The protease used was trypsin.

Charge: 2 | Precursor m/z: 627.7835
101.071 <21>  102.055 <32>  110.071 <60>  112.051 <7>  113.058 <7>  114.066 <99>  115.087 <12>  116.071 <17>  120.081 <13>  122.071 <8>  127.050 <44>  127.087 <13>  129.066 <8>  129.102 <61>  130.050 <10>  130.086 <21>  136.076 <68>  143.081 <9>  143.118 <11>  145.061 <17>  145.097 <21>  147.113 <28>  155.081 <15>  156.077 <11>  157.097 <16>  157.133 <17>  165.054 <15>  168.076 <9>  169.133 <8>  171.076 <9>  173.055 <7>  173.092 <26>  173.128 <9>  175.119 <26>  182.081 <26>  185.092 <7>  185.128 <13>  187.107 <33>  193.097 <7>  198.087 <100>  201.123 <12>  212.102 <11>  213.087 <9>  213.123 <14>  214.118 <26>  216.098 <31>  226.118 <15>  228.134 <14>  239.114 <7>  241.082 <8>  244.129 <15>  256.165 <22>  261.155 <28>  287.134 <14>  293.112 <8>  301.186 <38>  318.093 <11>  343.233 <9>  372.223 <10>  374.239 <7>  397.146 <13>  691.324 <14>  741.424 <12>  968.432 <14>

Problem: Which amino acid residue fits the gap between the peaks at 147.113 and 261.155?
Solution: gap=114.042; residue=asparagine (N); residue mass=114.043

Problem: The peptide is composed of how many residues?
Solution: Peptide length = 12 residues.

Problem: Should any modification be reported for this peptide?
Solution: Yes, it has carbamylation on the N-terminus.

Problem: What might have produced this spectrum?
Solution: (carb)-TAAGGYSDDINK
Conf.: good, 90%

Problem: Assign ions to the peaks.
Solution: b2-H2O 198.09; Imm-Y 136.08; y1-H2O 129.10; b2 216.10; y1 147.11; y2 261.16; y1-NH3 130.09; b1 145.06; y2-NH3 244.13; y6 691.32; y9 968.43; b3 287.13; int. SDD 318.09; y3 374.24

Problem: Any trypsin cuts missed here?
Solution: The peptide contains none.